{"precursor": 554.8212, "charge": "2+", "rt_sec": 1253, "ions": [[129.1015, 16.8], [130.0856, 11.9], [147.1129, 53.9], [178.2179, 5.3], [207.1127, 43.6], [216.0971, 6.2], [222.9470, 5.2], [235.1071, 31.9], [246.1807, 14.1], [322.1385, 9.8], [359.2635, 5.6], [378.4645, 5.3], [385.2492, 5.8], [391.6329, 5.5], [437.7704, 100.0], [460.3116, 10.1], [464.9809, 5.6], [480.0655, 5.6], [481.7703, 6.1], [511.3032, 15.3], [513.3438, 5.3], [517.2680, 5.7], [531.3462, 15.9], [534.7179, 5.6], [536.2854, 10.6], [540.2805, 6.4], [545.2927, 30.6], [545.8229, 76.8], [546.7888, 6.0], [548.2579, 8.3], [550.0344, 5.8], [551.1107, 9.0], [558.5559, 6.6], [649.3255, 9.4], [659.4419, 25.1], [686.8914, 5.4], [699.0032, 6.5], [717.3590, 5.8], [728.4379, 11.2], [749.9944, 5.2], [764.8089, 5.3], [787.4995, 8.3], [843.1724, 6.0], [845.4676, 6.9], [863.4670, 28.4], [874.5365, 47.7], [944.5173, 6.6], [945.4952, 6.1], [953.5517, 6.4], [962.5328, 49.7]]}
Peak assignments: 147.11 -> y1 +K, 246.18 -> y2 +V, 359.26 -> y3 +L, 460.31 -> y4 +T, 531.35 -> y5 +A, 659.44 -> y6 +K, 787.50 -> y7 +Q, 874.54 -> y8 +S, 437.77 -> y8²⁺, 511.30 -> y9²⁺ +F, 235.11 -> b2 +SF, 322.14 -> b3 +S, 649.33 -> b6 +QKA, 863.47 -> b8 +TL, 962.53 -> b9 +V, 481.77 -> b9²⁺, 129.10 -> y1-H2O, 130.09 -> y1-NH3, 513.34 -> y5-H2O, 385.25 -> y7-H2O²⁺, 944.52 -> b9-H2O, 945.50 -> b9-NH3, 207.11 -> a2, 545.82 -> prec-H2O²⁺, 216.10 -> internal-SQ
Match: SFSQKATLVK - high
Modified residues: none
Elemental formula: C50H85N13O15
Mass error: -0.9 ppm
Cleavages seen: 9 of 9
Observed mass: 1107.628 Da
Stretches of unproven order: none

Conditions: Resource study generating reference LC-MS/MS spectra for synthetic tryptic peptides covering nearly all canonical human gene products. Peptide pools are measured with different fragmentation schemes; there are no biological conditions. The spectra were recorded with HCD fragmentation. Sample: chemically synthesised peptides.